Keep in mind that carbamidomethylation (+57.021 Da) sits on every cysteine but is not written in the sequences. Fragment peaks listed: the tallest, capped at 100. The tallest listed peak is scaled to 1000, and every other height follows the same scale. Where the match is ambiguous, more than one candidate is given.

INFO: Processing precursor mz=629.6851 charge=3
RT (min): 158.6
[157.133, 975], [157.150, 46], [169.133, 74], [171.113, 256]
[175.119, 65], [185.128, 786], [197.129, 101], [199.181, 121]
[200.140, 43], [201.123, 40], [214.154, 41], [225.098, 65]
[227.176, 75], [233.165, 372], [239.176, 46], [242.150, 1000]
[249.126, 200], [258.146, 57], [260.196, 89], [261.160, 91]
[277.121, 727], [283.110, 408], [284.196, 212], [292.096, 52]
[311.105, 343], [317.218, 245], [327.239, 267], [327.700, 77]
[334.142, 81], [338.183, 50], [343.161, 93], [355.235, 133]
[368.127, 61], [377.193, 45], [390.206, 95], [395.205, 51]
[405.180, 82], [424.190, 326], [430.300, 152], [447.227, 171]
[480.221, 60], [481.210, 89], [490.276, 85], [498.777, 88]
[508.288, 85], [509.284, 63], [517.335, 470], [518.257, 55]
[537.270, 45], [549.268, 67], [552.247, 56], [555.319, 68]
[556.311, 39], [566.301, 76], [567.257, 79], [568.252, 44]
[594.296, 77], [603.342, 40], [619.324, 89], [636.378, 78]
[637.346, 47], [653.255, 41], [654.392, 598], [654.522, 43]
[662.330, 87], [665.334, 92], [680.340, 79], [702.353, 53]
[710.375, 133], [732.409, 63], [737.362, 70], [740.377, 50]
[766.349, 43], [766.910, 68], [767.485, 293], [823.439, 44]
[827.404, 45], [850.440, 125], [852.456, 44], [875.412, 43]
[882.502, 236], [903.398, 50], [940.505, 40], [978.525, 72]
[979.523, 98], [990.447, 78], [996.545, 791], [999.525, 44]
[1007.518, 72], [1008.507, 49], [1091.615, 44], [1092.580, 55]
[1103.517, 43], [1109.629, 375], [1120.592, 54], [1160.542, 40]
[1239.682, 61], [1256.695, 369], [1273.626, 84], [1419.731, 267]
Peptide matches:
#1 IAGLLM[+31.9898]FINDIHSLGLK 90%
Modifications: dioxidation on M6 | Chemical formula: C86H143N21O24S | Calculated mass: 1886.0336 Da | Share of listed intensity explained: 78% | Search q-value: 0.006 | Precursor neutral mass: 1886.033 Da
Annotated peaks: 242.150 b3, 157.133 a2, 996.545 y9, 185.128 b2, 277.121 int LM[+31.9898], 654.392 y6, 517.335 y5, 283.110 int M[+31.9898]F-CO, 1109.629 y10, 233.165 int FI-CO, 1256.695 y11, 311.105 int M[+31.9898]F, 424.190 int LM[+31.9898]F, 767.485 y7, 1419.731 y12, 327.239 a4, 171.113 int GL, 317.218 y3, 882.502 y8, 284.196 int GLL, 249.126 int LM[+31.9898]-CO, 447.227 int GLLM[+31.9898], 430.300 y4, 710.375 y12(2+), 355.235 b4, 199.181 int LL-CO, 979.523 y9-NH3, 390.206 int LLM[+31.9898], 343.161 int IND, 261.160 int FI, 260.196 y2, 498.777 y9(2+), 636.378 y6-H2O, 327.700 y6(2+), 227.176 int LL, 555.319 y10(2+), 766.910 y13(2+), 225.098 int HS, 1239.682 y11-NH3, 480.221 int NDIH, 258.146 int SLG, 395.205 int HSLG, 338.183 int IHS, 537.270 int LLM[+31.9898]F, 1091.615 y10-H2O, 214.154 a3, 201.123 int SL

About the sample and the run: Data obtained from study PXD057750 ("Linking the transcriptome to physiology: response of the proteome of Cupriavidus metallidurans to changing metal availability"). Sampled organism(s): Cupriavidus metallidurans CH34. Digest: trypsin. The fragmentation method was HCD, and the measurements were made on Orbitrap Exploris 480.